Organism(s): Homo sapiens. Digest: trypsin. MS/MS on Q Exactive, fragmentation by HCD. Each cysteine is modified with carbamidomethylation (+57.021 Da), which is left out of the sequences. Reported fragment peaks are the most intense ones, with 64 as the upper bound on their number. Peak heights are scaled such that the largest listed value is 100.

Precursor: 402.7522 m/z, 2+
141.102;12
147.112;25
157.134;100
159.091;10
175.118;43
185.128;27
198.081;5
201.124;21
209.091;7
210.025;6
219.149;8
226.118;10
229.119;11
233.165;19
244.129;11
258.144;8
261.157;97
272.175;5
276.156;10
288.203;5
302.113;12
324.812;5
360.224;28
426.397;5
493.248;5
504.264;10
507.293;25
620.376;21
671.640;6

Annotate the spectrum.
  157.134 a2
  261.157 y2
  360.224 y3
  185.128 b2
  147.112 y1
  507.293 y4
  620.376 y5
  244.129 y2-NH3

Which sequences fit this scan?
{"ALLFVNK": "99%"}

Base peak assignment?
Assignment for m/z 157.134: a2, i.e. the first 2 residues (AL), charge 1+, minus CO.

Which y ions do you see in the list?
y1, y2, y3, y4 and y5.

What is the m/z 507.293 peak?
For m/z 507.293, the assignment is y4: the last 4 residues (FVNK), charge 1+.